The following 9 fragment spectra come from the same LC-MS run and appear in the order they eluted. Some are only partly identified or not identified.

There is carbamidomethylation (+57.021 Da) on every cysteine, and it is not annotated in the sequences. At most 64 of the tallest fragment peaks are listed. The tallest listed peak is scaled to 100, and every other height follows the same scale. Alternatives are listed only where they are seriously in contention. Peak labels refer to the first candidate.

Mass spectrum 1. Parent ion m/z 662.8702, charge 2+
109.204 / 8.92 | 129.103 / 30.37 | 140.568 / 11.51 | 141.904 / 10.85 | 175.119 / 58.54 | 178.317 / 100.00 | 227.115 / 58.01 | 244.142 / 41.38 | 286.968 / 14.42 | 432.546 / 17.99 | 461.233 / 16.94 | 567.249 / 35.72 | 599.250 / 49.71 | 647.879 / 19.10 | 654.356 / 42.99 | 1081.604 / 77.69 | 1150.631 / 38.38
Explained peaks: no assignments
ID: unassigned

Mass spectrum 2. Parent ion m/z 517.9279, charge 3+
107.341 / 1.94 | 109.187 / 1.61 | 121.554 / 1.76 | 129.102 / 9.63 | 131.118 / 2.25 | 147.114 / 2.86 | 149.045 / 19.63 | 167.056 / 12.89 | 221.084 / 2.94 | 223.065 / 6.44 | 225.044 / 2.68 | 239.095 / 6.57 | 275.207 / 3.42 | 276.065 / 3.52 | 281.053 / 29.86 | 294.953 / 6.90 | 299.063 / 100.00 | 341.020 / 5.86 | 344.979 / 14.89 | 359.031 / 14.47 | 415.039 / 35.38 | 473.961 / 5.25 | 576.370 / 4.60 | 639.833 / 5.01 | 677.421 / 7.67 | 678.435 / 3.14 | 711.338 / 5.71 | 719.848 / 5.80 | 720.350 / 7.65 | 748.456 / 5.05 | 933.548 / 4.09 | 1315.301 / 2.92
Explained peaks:
- 147.114: y1
- 275.207: y2
- 576.370: y5
- 677.421: y6
- 748.456: y7
- 933.548: y9
- 639.833: y12++
- 719.848: y13++
- 129.102: y1-H2O
- 711.338: y13-NH3++
- 720.350: y13++ isotope
ID: ICDETANATSTLKK (high)

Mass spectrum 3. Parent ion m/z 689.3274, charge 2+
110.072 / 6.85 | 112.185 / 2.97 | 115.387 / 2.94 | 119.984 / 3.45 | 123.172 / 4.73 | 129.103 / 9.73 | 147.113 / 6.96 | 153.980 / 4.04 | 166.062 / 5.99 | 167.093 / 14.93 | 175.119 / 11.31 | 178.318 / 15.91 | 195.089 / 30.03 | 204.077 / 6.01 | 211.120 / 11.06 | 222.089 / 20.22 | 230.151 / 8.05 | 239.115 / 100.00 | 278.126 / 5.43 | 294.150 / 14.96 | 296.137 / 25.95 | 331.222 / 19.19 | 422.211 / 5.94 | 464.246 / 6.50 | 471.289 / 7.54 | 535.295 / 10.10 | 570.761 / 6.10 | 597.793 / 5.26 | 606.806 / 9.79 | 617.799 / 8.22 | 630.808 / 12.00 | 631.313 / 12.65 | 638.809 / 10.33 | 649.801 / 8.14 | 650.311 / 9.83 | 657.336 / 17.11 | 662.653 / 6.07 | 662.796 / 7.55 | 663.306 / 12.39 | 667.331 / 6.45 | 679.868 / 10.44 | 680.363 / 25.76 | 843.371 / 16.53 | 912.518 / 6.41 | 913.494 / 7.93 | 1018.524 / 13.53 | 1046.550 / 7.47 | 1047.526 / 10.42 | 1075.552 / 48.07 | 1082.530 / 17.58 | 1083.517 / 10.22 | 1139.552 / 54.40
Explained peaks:
- 147.113: y1
- 294.150: y2
- 422.211: y3
- 535.295: y4
- 1082.530: y9
- 1139.552: y10
- 638.809: y11++
- 239.115: b2
- 296.137: b3
- 843.371: b8
- 129.103: y1-H2O
- 230.151: y2-CH4SO
- 1018.524: y9-CH4SO
- 1075.552: y10-CH4SO
- 606.806: y11-CH4SO++
- 278.126: b3-H2O
- 211.120: a2
- 657.336: parent-CH4SO++
- 167.093: internal-HG-CO
- 195.089: internal-HG
- 110.072: immonium H
ID: THGPSTFDLQM(+15.99)K (very high)

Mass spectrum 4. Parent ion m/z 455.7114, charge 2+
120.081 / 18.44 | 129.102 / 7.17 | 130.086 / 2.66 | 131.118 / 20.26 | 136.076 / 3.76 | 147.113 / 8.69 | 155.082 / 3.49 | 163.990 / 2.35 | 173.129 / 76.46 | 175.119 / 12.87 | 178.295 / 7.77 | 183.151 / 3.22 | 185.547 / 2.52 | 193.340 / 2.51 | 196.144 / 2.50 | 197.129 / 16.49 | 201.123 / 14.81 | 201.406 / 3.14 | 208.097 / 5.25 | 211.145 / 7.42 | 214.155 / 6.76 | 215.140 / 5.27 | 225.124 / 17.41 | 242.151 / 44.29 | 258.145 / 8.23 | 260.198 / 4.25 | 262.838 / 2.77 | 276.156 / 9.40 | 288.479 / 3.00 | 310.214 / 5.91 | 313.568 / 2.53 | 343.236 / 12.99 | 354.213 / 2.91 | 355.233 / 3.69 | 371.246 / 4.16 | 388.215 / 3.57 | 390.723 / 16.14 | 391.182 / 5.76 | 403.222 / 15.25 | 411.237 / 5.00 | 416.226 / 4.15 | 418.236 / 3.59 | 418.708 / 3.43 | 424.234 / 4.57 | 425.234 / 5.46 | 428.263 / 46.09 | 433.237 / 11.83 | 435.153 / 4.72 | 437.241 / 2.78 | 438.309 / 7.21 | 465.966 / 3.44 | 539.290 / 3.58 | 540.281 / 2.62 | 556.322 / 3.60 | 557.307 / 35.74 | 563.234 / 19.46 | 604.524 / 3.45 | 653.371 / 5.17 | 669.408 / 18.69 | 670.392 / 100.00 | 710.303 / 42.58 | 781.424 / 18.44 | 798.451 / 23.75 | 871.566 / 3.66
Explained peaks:
- 147.113: y1
- 276.156: y2
- 391.182: y3
- 563.234: y5
- 710.303: y6
- 201.123: b2
- 129.102: y1-H2O
- 130.086: y1-NH3
- 258.145: y2-H2O
- 173.129: a2
- 435.153: internal-FGDD
- 120.081: immonium F
ID: SLFGDDEK (moderate)

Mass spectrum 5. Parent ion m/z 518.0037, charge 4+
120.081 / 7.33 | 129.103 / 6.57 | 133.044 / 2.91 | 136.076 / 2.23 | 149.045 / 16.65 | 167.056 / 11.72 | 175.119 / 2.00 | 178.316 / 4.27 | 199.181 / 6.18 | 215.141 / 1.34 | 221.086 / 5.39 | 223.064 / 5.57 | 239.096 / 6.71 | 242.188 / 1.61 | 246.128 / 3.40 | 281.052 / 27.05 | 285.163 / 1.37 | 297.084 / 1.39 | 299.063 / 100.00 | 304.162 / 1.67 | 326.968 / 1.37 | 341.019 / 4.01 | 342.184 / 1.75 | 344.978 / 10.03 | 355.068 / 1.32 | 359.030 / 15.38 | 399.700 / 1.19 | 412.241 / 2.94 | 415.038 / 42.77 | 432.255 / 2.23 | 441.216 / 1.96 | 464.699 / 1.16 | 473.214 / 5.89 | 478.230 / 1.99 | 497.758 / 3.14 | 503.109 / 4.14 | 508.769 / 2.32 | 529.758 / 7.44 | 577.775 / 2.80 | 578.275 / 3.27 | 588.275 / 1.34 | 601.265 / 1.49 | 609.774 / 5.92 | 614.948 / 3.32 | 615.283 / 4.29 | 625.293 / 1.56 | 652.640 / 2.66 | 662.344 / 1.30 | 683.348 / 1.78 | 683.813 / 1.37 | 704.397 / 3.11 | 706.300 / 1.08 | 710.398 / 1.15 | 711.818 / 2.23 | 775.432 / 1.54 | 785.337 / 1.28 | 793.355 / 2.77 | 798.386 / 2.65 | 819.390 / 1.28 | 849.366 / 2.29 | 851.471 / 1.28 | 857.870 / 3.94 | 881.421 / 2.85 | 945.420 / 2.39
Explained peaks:
- 175.119: y1
- 304.162: y2
- 432.255: y3
- 285.163: y4++
- 683.348: y5
- 342.184: y5++
- 798.386: y6
- 399.700: y6++
- 945.420: y7
- 473.214: y7++
- 529.758: y8++
- 609.774: y9++
- 711.818: y11++
- 793.355: y12++
- 857.870: y13++
- 614.948: y14+++
- 652.640: y15+++
- 704.397: b6
- 851.471: b7
- 819.390: b13++
- 881.421: y7-CH4SO
- 441.216: y7-CH4SO++
- 464.699: y7-NH3++
- 497.758: y8-CH4SO++
- 577.775: y9-CH4SO++
- 601.265: y9-NH3++
- 849.366: y13-NH3++
- 199.181: a2
- 478.230: internal-KEYG
- 120.081: immonium F
- 133.044: immonium C(cam)
- 136.076: immonium Y
- 578.275: y9-CH4SO++ isotope
- 615.283: y14+++ isotope
ID: LLKEYGFCIM(+15.99)DNHKER (very high)

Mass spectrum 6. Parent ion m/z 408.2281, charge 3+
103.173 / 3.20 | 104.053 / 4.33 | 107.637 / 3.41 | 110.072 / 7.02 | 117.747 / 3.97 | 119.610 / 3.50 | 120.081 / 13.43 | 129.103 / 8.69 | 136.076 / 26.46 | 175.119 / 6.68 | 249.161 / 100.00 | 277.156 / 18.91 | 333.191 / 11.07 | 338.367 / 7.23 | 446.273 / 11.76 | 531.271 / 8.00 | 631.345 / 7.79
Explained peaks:
- 175.119: y1
- 333.191: y3
- 446.273: y4
- 531.271: b4
- 120.081: immonium F
- 136.076: immonium Y
ID: NRPYVFLSAR (high)

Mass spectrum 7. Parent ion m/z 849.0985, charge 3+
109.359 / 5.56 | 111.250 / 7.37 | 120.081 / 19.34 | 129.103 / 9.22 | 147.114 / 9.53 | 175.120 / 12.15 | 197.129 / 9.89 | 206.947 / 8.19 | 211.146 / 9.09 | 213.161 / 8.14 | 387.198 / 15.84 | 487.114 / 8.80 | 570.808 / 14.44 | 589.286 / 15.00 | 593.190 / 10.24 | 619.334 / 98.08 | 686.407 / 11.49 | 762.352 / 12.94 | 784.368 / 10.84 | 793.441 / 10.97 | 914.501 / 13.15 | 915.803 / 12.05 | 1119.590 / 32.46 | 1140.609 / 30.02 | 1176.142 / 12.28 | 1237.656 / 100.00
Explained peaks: no assignments
ID: no peptide assigned

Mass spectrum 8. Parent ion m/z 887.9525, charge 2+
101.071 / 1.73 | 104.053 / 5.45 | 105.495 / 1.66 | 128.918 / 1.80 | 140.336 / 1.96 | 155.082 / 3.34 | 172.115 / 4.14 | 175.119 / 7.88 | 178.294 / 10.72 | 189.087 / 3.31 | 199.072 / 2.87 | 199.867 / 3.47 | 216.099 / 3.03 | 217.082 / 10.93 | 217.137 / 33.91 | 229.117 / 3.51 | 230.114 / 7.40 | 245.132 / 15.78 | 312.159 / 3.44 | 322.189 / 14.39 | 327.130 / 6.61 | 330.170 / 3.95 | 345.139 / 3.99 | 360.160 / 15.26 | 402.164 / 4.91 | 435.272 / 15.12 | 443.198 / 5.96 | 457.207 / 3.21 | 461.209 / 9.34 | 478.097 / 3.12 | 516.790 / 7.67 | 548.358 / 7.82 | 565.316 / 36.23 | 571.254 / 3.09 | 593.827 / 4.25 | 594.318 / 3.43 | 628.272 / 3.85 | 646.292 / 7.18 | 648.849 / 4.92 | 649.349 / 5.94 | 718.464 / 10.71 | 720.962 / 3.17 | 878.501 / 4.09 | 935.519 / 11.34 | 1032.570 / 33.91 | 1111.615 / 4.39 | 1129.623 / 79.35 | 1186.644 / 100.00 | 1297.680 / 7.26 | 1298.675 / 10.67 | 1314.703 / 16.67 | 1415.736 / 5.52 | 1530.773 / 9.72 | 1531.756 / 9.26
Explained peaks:
- 175.119: y1
- 322.189: y2
- 435.272: y3
- 548.358: y4
- 718.464: y6
- 878.501: y7
- 935.519: y8
- 1032.570: y9
- 516.790: y9++
- 1129.623: y10
- 565.316: y10++
- 1186.644: y11
- 593.827: y11++
- 1314.703: y12
- 1530.773: y14
- 245.132: b2
- 360.160: b3
- 461.209: b4
- 646.292: b6
- 1297.680: y12-NH3
- 649.349: y12-NH3++
- 443.198: b4-H2O
- 571.254: b5-H2O
- 217.137: a2
- 155.082: internal-GP
- 189.087: internal-DT-CO
- 199.072: internal-DT-H2O
- 217.082: internal-DT
- 229.117: internal-LD
- 230.114: internal-TQ
- 312.159: internal-LDT-H2O
- 330.170: internal-LDT
- 402.164: internal-DTQG
- 101.071: immonium Q
- 104.053: immonium M
- 1298.675: y12-NH3 isotope
ID: MLDTQGPPGCGLLLFR (very high)

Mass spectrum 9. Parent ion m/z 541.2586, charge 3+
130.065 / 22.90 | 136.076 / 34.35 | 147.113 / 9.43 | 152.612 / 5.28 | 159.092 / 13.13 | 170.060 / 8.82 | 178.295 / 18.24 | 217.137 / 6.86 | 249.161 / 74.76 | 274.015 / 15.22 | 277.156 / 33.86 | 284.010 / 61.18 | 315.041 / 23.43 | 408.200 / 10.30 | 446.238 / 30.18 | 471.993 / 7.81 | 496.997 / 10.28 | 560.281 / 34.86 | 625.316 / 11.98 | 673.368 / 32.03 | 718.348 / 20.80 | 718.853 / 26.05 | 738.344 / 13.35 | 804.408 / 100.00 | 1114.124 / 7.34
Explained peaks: no assignments
ID: unassigned

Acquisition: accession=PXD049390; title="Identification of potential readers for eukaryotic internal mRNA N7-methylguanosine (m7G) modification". Sample organism: Homo sapiens. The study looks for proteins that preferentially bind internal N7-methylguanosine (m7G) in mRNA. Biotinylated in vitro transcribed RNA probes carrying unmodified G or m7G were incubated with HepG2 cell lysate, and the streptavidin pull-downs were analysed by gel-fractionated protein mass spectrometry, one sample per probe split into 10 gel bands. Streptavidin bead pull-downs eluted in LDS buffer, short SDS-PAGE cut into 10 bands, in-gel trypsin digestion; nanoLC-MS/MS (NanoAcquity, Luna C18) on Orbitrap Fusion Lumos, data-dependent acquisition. Sample details: strain: HepG2; material: cell lysate; extract: biotinylated RNA probe streptavidin pull-down; fraction: gel band 03. Enzyme: trypsin. The spectra were recorded on Orbitrap Fusion Lumos.